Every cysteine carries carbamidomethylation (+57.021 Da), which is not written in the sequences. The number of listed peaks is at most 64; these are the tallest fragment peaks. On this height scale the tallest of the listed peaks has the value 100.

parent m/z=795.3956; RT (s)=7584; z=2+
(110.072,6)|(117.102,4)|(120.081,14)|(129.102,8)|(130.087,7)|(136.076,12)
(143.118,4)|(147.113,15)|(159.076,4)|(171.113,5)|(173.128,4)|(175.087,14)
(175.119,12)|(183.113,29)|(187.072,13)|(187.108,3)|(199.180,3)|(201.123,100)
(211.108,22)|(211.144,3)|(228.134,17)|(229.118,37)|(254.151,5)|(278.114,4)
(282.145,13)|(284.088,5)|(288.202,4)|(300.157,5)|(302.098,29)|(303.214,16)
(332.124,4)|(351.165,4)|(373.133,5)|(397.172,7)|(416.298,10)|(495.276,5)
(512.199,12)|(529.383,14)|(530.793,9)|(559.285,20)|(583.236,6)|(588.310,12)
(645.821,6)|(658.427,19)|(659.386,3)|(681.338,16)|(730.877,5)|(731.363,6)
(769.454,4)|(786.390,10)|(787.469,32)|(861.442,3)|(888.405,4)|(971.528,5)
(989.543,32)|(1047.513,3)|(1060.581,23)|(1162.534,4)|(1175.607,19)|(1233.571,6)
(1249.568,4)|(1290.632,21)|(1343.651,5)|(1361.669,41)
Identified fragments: 147.113 [y1 +K], 303.214 [y2 +R], 416.298 [y3 +L], 529.383 [y4 +L], 658.427 [y5 +E], 787.469 [y6 +E], 989.543 [y7 +W(+15.99)], 495.276 [y7++], 1060.581 [y8 +A], 530.793 [y8++], 1175.607 [y9 +D], 588.310 [y9++], 1290.632 [y10 +D], 645.821 [y10++], 1361.669 [y11 +A], 681.338 [y11++], 730.877 [y12++ +V], 229.118 [b2 +EV], 300.157 [b3 +A], 129.102 [y1-H2O], 130.087 [y1-NH3], 769.454 [y6-H2O], 971.528 [y7-H2O], 1343.651 [y11-H2O], 211.108 [b2-H2O], 282.145 [b3-H2O], 397.172 [b4-H2O], 512.199 [b5-H2O], 583.236 [b6-H2O], 201.123 [a2], 786.390 [parent-H2O++], 143.118 [internal VA-CO], 159.076 [internal AD-CO], 171.113 [internal VA], 187.072 [internal AD], 302.098 [internal ADD], 332.124 [internal W(+15.99)E], 373.133 [internal ADDA]
Best candidate: EVADDAW(+15.99)EELLRK [90%]
PTMs: oxidation on W7
Formula: C69H108N18O25
Precursor error: +2.1 ppm
Intensity explained: 75%
Source protein: Nematode cuticle collagen N-terminal domain-containing protein (col-106, Q8MXT6)
Position in protein: 46-58
Protein's organism: Caenorhabditis elegans

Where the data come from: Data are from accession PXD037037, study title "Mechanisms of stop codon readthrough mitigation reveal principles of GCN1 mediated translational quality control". Species in the dataset: Caenorhabditis elegans and Homo sapiens. The protease used was trypsin. Spectra were acquired by HCD fragmentation; the instrument was Q Exactive HF.